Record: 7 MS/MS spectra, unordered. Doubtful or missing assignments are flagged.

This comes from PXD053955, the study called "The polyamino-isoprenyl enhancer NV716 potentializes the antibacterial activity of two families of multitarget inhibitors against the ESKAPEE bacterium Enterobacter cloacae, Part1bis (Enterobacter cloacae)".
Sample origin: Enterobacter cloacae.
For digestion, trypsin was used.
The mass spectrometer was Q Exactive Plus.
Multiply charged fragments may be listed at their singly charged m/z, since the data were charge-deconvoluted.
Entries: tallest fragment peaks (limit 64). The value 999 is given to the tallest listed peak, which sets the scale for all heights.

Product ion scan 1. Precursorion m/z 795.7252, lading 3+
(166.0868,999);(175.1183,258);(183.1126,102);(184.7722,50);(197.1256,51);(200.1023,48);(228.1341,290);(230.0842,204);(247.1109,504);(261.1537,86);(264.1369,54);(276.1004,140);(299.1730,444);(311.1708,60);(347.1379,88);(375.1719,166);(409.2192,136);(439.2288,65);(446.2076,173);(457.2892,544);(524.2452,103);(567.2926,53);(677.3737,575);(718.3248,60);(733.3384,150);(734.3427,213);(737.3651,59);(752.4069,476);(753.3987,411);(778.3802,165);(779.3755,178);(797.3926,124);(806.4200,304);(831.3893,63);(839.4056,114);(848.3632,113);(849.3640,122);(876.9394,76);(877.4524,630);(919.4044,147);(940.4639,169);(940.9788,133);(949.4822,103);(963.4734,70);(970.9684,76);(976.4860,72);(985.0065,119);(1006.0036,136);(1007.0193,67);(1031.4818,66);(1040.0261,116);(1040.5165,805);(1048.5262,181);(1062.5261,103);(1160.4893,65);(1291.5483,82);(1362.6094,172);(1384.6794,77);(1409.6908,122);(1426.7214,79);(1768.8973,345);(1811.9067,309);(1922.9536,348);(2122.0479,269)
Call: VM(ox)QAQGSQLTNK(carb)YAEGYPGKR
Conf.: 85%
Runners-up: n/a
Modified residues: oxidation on M2 and carbamylation on K12
Formula: C101H161N31O34S
Calculated mass: 2384.1543 Da
Cleavages seen: 12 of 20
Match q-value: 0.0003
Explained peaks:
(166.0868,999) = n/a;(175.1183,258) = y1;(183.1126,102) = b2-CH4SO;(184.7722,50) = n/a;(197.1256,51) = n/a;(200.1023,48) = int. QA;(228.1341,290) = n/a;(230.0842,204) = n/a;(247.1109,504) = b2;(261.1537,86) = n/a;(264.1369,54) = n/a;(276.1004,140) = int. M(ox)Q;(299.1730,444) = n/a;(311.1708,60) = b3-CH4SO;(347.1379,88) = int. M(ox)QA;(375.1719,166) = b3;(409.2192,136) = n/a;(439.2288,65) = y8++;(446.2076,173) = b4;(457.2892,544) = y4;(524.2452,103) = n/a;(567.2926,53) = b6-CH4SO;(677.3737,575) = y6;(718.3248,60) = b7;(733.3384,150) = n/a;(734.3427,213) = n/a;(737.3651,59) = n/a;(752.4069,476) = n/a;(753.3987,411) = n/a;(778.3802,165) = n/a;(779.3755,178) = n/a;(797.3926,124) = n/a;(806.4200,304) = y7;(831.3893,63) = n/a;(839.4056,114) = n/a;(848.3632,113) = n/a;(849.3640,122) = n/a;(876.9394,76) = n/a;(877.4524,630) = y8;(919.4044,147) = n/a;(940.4639,169) = n/a;(940.9788,133) = n/a;(949.4822,103) = n/a;(963.4734,70) = n/a;(970.9684,76) = n/a;(976.4860,72) = n/a;(985.0065,119) = n/a;(1006.0036,136) = y18++;(1007.0193,67) = n/a;(1031.4818,66) = n/a;(1040.0261,116) = n/a;(1040.5165,805) = y9;(1048.5262,181) = n/a;(1062.5261,103) = n/a;(1160.4893,65) = n/a;(1291.5483,82) = n/a;(1362.6094,172) = n/a;(1384.6794,77) = n/a;(1409.6908,122) = y12-NH3;(1426.7214,79) = y12;(1768.8973,345) = n/a;(1811.9067,309) = y16;(1922.9536,348) = y17-NH3;(2122.0479,269) = y19-NH3

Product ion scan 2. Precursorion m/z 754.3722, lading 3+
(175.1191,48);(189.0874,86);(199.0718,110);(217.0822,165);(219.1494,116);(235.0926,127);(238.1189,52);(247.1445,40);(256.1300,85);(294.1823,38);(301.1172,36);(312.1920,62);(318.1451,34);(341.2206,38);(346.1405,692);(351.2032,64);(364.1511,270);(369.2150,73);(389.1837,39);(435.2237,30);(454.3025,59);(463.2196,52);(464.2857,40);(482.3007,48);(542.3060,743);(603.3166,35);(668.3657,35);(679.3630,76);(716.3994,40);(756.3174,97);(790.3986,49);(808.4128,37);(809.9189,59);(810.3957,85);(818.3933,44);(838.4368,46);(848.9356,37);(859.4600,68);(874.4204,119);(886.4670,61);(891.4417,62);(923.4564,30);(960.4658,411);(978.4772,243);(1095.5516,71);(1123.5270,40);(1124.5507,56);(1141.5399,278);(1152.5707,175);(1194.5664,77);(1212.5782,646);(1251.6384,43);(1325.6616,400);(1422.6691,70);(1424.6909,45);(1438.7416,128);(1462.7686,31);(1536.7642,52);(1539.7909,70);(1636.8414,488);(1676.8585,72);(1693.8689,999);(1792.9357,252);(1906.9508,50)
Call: unassigned

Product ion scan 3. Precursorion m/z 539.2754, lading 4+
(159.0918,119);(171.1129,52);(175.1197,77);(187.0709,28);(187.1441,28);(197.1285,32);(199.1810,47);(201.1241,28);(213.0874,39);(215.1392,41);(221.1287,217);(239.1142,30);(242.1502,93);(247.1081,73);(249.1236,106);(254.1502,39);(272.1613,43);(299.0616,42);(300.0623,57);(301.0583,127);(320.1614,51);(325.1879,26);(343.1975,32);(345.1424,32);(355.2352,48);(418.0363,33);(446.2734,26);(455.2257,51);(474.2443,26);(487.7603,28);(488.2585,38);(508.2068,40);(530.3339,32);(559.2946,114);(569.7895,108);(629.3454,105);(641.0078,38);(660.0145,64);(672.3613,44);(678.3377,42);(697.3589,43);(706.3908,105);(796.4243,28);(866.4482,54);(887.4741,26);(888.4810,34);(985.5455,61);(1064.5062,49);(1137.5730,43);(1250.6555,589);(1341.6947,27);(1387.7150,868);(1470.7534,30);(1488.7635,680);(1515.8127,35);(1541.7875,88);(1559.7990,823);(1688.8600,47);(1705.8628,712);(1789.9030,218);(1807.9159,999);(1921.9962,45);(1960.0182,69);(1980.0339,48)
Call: AGITFATHLYNAM(cam)PYITGR
Conf.: 35%
Runners-up: n/a
Explained peaks:
(159.0918,119) = n/a;(171.1129,52) = n/a;(175.1197,77) = y1;(187.0709,28) = n/a;(187.1441,28) = n/a;(197.1285,32) = n/a;(199.1810,47) = n/a;(201.1241,28) = n/a;(213.0874,39) = n/a;(215.1392,41) = n/a;(221.1287,217) = n/a;(239.1142,30) = n/a;(242.1502,93) = b3;(247.1081,73) = n/a;(249.1236,106) = n/a;(254.1502,39) = n/a;(272.1613,43) = n/a;(299.0616,42) = n/a;(300.0623,57) = n/a;(301.0583,127) = n/a;(320.1614,51) = n/a;(325.1879,26) = b4-H2O;(343.1975,32) = b4;(345.1424,32) = n/a;(355.2352,48) = n/a;(418.0363,33) = n/a;(446.2734,26) = y4;(455.2257,51) = n/a;(474.2443,26) = y8-H2O++;(487.7603,28) = n/a;(488.2585,38) = n/a;(508.2068,40) = n/a;(530.3339,32) = n/a;(559.2946,114) = n/a;(569.7895,108) = n/a;(629.3454,105) = n/a;(641.0078,38) = n/a;(660.0145,64) = n/a;(672.3613,44) = n/a;(678.3377,42) = y11++;(697.3589,43) = n/a;(706.3908,105) = y6;(796.4243,28) = n/a;(866.4482,54) = n/a;(887.4741,26) = n/a;(888.4810,34) = n/a;(985.5455,61) = n/a;(1064.5062,49) = n/a;(1137.5730,43) = n/a;(1250.6555,589) = n/a;(1341.6947,27) = n/a;(1387.7150,868) = n/a;(1470.7534,30) = n/a;(1488.7635,680) = n/a;(1515.8127,35) = n/a;(1541.7875,88) = n/a;(1559.7990,823) = n/a;(1688.8600,47) = n/a;(1705.8628,712) = n/a;(1789.9030,218) = n/a;(1807.9159,999) = n/a;(1921.9962,45) = n/a;(1960.0182,69) = n/a;(1980.0339,48) = n/a

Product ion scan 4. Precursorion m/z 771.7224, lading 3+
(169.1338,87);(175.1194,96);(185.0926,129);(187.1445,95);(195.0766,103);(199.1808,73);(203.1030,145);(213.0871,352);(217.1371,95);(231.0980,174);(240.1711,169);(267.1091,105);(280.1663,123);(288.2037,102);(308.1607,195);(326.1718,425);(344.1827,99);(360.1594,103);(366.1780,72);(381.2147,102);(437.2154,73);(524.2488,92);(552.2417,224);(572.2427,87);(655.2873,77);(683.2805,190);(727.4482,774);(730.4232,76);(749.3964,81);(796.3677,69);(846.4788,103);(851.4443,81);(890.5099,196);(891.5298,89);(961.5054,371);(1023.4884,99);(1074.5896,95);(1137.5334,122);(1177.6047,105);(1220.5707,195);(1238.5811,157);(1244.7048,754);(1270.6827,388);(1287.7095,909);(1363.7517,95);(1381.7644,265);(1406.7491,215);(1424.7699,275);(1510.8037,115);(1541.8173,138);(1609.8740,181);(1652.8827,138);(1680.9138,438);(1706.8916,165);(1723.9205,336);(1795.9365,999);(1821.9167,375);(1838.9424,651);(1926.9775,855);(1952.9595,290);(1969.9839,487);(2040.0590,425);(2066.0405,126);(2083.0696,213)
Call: ETLMDAVEHPEK(carb)YPQLTIR
Conf.: 80%
Runners-up: n/a
Explained peaks:
(169.1338,87) = n/a;(175.1194,96) = y1;(185.0926,129) = n/a;(187.1445,95) = n/a;(195.0766,103) = n/a;(199.1808,73) = n/a;(203.1030,145) = a2;(213.0871,352) = b2-H2O;(217.1371,95) = n/a;(231.0980,174) = b2;(240.1711,169) = n/a;(267.1091,105) = int. EH;(280.1663,123) = n/a;(288.2037,102) = y2;(308.1607,195) = n/a;(326.1718,425) = b3-H2O;(344.1827,99) = b3;(360.1594,103) = int. LMD;(366.1780,72) = int. VEH;(381.2147,102) = n/a;(437.2154,73) = int. AVEH;(524.2488,92) = n/a;(552.2417,224) = n/a;(572.2427,87) = b5-H2O;(655.2873,77) = n/a;(683.2805,190) = n/a;(727.4482,774) = y6;(730.4232,76) = n/a;(749.3964,81) = n/a;(796.3677,69) = n/a;(846.4788,103) = n/a;(851.4443,81) = n/a;(890.5099,196) = y7;(891.5298,89) = n/a;(961.5054,371) = n/a;(1023.4884,99) = n/a;(1074.5896,95) = n/a;(1137.5334,122) = n/a;(1177.6047,105) = n/a;(1220.5707,195) = n/a;(1238.5811,157) = n/a;(1244.7048,754) = n/a;(1270.6827,388) = y10-NH3;(1287.7095,909) = y10;(1363.7517,95) = n/a;(1381.7644,265) = n/a;(1406.7491,215) = y11-H2O;(1424.7699,275) = y11;(1510.8037,115) = n/a;(1541.8173,138) = n/a;(1609.8740,181) = n/a;(1652.8827,138) = y13;(1680.9138,438) = n/a;(1706.8916,165) = y14-NH3;(1723.9205,336) = y14;(1795.9365,999) = n/a;(1821.9167,375) = y15-NH3;(1838.9424,651) = y15;(1926.9775,855) = n/a;(1952.9595,290) = y16-NH3;(1969.9839,487) = y16;(2040.0590,425) = n/a;(2066.0405,126) = y17-NH3;(2083.0696,213) = y17

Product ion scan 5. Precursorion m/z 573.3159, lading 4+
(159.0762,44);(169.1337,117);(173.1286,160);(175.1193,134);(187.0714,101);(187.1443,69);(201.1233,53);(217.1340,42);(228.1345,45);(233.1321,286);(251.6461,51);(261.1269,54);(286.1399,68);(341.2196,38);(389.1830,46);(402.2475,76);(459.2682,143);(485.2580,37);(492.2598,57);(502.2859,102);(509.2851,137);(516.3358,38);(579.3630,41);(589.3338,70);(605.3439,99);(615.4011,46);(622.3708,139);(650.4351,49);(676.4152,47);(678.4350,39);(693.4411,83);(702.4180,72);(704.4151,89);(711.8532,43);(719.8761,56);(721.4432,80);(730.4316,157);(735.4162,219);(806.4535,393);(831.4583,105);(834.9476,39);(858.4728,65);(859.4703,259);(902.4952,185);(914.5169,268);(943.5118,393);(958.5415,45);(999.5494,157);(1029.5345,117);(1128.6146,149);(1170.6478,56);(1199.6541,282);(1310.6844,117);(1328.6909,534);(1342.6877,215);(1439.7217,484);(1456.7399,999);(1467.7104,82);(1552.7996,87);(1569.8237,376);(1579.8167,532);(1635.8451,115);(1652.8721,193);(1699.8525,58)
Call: SLK(carb)HIVINGDNLHAYLGVQR
Conf.: 80%
Runners-up: (carb)-SLKHIVINGDNLHAYLGVQR, probability 5%
Same sequence; the site is what is uncertain.
Explained peaks, assuming the first:
(159.0762,44) = n/a;(169.1337,117) = n/a;(173.1286,160) = a2;(175.1193,134) = y1;(187.0714,101) = n/a;(187.1443,69) = n/a;(201.1233,53) = b2;(217.1340,42) = n/a;(228.1345,45) = int. IN;(233.1321,286) = n/a;(251.6461,51) = n/a;(261.1269,54) = n/a;(286.1399,68) = n/a;(341.2196,38) = n/a;(389.1830,46) = n/a;(402.2475,76) = y3;(459.2682,143) = y4;(485.2580,37) = n/a;(492.2598,57) = b4-NH3;(502.2859,102) = n/a;(509.2851,137) = b4;(516.3358,38) = n/a;(579.3630,41) = n/a;(589.3338,70) = n/a;(605.3439,99) = b5-NH3;(615.4011,46) = n/a;(622.3708,139) = b5;(650.4351,49) = n/a;(676.4152,47) = n/a;(678.4350,39) = n/a;(693.4411,83) = a6;(702.4180,72) = n/a;(704.4151,89) = b6-NH3;(711.8532,43) = n/a;(719.8761,56) = y13-H2O++;(721.4432,80) = b6;(730.4316,157) = n/a;(735.4162,219) = y6;(806.4535,393) = y7;(831.4583,105) = n/a;(834.9476,39) = y15++;(858.4728,65) = n/a;(859.4703,259) = n/a;(902.4952,185) = n/a;(914.5169,268) = n/a;(943.5118,393) = y8;(958.5415,45) = n/a;(999.5494,157) = n/a;(1029.5345,117) = n/a;(1128.6146,149) = n/a;(1170.6478,56) = y10;(1199.6541,282) = n/a;(1310.6844,117) = n/a;(1328.6909,534) = n/a;(1342.6877,215) = y12;(1439.7217,484) = y13-NH3;(1456.7399,999) = y13;(1467.7104,82) = n/a;(1552.7996,87) = y14-NH3;(1569.8237,376) = y14;(1579.8167,532) = n/a;(1635.8451,115) = n/a;(1652.8721,193) = n/a;(1699.8525,58) = n/a

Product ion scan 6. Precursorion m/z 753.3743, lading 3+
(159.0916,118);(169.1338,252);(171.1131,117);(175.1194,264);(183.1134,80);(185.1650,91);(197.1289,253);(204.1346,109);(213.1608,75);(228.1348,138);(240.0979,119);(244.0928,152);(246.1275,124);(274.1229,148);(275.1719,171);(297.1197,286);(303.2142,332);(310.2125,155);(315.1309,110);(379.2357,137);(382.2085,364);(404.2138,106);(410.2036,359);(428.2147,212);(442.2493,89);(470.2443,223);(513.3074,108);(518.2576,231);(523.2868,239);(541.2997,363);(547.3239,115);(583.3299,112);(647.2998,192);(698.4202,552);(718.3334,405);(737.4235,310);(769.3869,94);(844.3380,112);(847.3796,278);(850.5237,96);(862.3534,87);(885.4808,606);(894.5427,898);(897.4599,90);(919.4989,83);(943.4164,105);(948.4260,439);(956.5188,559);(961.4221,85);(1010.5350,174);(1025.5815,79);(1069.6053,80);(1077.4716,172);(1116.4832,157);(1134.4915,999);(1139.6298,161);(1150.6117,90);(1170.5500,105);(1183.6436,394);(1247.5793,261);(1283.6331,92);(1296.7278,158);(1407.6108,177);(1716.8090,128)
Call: EQGLIPVLC(cam)IGETEAENEAGK via the M+1 peak
Conf.: 99%
Runners-up: n/a
Modified residues: carbamidomethylation on C9
Formula: C95H157N25O36S
Calculated mass: 2256.0944 Da
Cleavages seen: 16 of 20
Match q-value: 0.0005
Explained peaks:
(159.0916,118) = n/a;(169.1338,252) = int. PV-CO;(171.1131,117) = int. GL;(175.1194,264) = n/a;(183.1134,80) = n/a;(185.1650,91) = int. VL-CO;(197.1289,253) = int. PV;(204.1346,109) = y2;(213.1608,75) = int. VL;(228.1348,138) = n/a;(240.0979,119) = b2-H2O;(244.0928,152) = int. EN;(246.1275,124) = int. LC(cam)-CO;(274.1229,148) = int. LC(cam);(275.1719,171) = y3;(297.1197,286) = b3-H2O;(303.2142,332) = n/a;(310.2125,155) = int. IPV;(315.1309,110) = b3;(379.2357,137) = n/a;(382.2085,364) = n/a;(404.2138,106) = y4;(410.2036,359) = b4-H2O;(428.2147,212) = b4;(442.2493,89) = n/a;(470.2443,223) = int. PVLC(cam);(513.3074,108) = a5;(518.2576,231) = y5;(523.2868,239) = b5-H2O;(541.2997,363) = b5;(547.3239,115) = n/a;(583.3299,112) = int. PVLC(cam)I;(647.2998,192) = y6;(698.4202,552) = n/a;(718.3334,405) = y7;(737.4235,310) = b7;(769.3869,94) = n/a;(844.3380,112) = n/a;(847.3796,278) = y8;(850.5237,96) = n/a;(862.3534,87) = n/a;(885.4808,606) = n/a;(894.5427,898) = n/a;(897.4599,90) = n/a;(919.4989,83) = n/a;(943.4164,105) = n/a;(948.4260,439) = y9;(956.5188,559) = n/a;(961.4221,85) = n/a;(1010.5350,174) = b9;(1025.5815,79) = n/a;(1069.6053,80) = n/a;(1077.4716,172) = y10;(1116.4832,157) = y11-H2O;(1134.4915,999) = y11;(1139.6298,161) = n/a;(1150.6117,90) = n/a;(1170.5500,105) = n/a;(1183.6436,394) = n/a;(1247.5793,261) = y12;(1283.6331,92) = n/a;(1296.7278,158) = n/a;(1407.6108,177) = y13;(1716.8090,128) = y16

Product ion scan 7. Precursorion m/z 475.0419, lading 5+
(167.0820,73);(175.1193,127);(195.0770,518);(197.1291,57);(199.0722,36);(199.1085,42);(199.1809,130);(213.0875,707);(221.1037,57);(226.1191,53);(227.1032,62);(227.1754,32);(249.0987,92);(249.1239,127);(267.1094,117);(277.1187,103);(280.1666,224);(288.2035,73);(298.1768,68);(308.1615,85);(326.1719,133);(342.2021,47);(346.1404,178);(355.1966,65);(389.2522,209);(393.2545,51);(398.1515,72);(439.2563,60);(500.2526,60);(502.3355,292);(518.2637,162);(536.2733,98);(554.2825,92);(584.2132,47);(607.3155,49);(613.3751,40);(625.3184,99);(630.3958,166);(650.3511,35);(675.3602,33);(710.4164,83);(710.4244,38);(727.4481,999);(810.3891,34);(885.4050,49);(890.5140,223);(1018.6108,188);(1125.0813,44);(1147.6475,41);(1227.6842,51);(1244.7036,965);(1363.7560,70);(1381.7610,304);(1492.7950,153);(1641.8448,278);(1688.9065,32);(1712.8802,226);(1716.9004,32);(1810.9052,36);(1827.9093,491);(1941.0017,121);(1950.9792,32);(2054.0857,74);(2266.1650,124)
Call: (cam)-EMLLDAMEHPEKYPQLTIR
Conf.: 55%
Runners-up: EM(cam)LLDAMEHPEKYPQLTIR, probability 5%; EMLLD(cam)AMEHPEKYPQLTIR, probability 5%
Same sequence; the site is what is uncertain.
Explained peaks, assuming the first:
(167.0820,73) = n/a;(175.1193,127) = y1;(195.0770,518) = n/a;(197.1291,57) = n/a;(199.0722,36) = n/a;(199.1085,42) = int. PE-CO;(199.1809,130) = int. LL-CO;(213.0875,707) = n/a;(221.1037,57) = n/a;(226.1191,53) = int. PQ;(227.1032,62) = int. PE;(227.1754,32) = int. LL;(249.0987,92) = int. EH-H2O;(249.1239,127) = n/a;(267.1094,117) = int. EH;(277.1187,103) = n/a;(280.1666,224) = n/a;(288.2035,73) = y2;(298.1768,68) = n/a;(308.1615,85) = n/a;(326.1719,133) = n/a;(342.2021,47) = int. LLD;(346.1404,178) = n/a;(355.1966,65) = int. PEK;(389.2522,209) = y3;(393.2545,51) = n/a;(398.1515,72) = int. MEH;(439.2563,60) = n/a;(500.2526,60) = n/a;(502.3355,292) = y4;(518.2637,162) = int. PEKY;(536.2733,98) = n/a;(554.2825,92) = n/a;(584.2132,47) = n/a;(607.3155,49) = n/a;(613.3751,40) = n/a;(625.3184,99) = n/a;(630.3958,166) = y5;(650.3511,35) = n/a;(675.3602,33) = n/a;(710.4164,83) = y6-NH3;(710.4244,38) = n/a;(727.4481,999) = y6;(810.3891,34) = n/a;(885.4050,49) = n/a;(890.5140,223) = y7;(1018.6108,188) = y8;(1125.0813,44) = n/a;(1147.6475,41) = y9;(1227.6842,51) = y10-NH3;(1244.7036,965) = y10;(1363.7560,70) = y11-H2O;(1381.7610,304) = y11;(1492.7950,153) = y12-H2O;(1641.8448,278) = y13;(1688.9065,32) = n/a;(1712.8802,226) = y14;(1716.9004,32) = n/a;(1810.9052,36) = n/a;(1827.9093,491) = y15;(1941.0017,121) = y16;(1950.9792,32) = n/a;(2054.0857,74) = y17;(2266.1650,124) = n/a